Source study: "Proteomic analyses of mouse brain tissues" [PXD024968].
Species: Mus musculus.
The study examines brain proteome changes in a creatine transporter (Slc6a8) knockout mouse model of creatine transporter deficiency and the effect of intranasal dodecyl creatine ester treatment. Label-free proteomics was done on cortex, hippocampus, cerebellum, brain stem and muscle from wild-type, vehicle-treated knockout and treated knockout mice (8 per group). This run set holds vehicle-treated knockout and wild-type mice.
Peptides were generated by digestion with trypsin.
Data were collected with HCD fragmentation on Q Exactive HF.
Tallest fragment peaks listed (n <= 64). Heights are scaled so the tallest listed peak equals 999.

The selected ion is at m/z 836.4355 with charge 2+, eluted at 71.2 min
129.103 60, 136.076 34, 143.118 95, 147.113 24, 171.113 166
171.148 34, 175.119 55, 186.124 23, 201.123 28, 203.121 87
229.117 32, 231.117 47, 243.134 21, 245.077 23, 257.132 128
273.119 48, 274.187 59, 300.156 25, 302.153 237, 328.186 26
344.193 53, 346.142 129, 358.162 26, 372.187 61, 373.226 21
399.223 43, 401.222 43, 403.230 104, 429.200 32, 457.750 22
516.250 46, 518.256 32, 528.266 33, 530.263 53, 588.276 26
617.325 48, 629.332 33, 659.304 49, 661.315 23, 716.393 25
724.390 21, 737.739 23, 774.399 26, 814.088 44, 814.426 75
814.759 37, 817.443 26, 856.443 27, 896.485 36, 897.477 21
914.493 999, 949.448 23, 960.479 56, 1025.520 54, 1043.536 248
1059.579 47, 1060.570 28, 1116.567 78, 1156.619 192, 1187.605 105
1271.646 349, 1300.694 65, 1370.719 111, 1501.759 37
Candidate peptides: {"AVMVDLEPTVVDEVR": "high, 99%"}
PTMs: none
Chemical formula: C72H122N18O25S
Precursor mass error: +0.9 ppm
Explained intensity: 71%
Bonds covered: 13 of 14
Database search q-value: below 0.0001
Source protein: Tubulin alpha-8 chain (Tuba8, Q9JJZ2)
Position in protein: 65-79
Species: Mus musculus
Residues the ladder does not order: A1-V2
Interpreted peaks:
y(1)	175.119
y(2)	274.187
y(3)	403.230
y(4)	518.256
y(5)	617.325
y(6)	716.393
y(7)	817.443
y(8)	914.493
y(8)++	457.750
y(9)	1043.536
y(10)	1156.619
y(11)	1271.646
y(12)	1370.719
y(13)	1501.759
b(2)	171.113
b(3)	302.153
b(4)	401.222
b(5)	516.250
b(6)	629.332
y(8)-H2O	896.485
y(9)-H2O	1025.520
a(2)	143.118
a(4)	373.226
internal-TV	201.123
internal-VM-CO	203.121
internal-DL	229.117
internal-VM	231.117
internal-LE	243.134
internal-DE	245.077
internal-VDL	328.186
internal-MVD	346.142
internal-DLE	358.162